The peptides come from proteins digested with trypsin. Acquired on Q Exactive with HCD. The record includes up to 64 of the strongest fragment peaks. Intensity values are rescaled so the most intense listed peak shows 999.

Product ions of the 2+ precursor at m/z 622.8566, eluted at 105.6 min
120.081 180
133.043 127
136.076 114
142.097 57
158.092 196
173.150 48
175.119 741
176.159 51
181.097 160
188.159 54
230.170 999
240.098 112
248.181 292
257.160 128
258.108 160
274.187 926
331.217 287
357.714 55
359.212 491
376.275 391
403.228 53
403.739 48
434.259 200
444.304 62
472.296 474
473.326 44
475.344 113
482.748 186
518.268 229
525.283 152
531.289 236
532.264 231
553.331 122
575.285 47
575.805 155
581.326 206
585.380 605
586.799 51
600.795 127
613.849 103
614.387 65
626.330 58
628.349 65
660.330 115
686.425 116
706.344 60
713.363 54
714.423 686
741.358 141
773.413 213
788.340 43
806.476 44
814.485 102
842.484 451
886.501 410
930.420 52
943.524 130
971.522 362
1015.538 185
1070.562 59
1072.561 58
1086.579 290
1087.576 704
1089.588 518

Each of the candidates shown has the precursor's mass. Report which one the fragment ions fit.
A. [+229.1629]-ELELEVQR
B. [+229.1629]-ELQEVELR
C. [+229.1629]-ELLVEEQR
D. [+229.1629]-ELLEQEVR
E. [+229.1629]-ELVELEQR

The answer is D.

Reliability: 0.99
Peak assignments:
158.092 → y_1-NH3
175.119 → y_1
230.170 → cleaved tag
240.098 → EQ-H2O internal
257.160 → y_2-NH3
258.108 → EQ internal
274.187 → y_2
331.217 → a_1
359.212 → b_1
403.228 → y_3
444.304 → a_2
472.296 → b_2
531.289 → y_4
585.380 → b_3
613.849 → precursor-H2O++
660.330 → y_5
686.425 → a_4
714.423 → b_4
773.413 → y_6
814.485 → a_5
842.484 → b_5
886.501 → y_7
943.524 → a_6
971.522 → b_6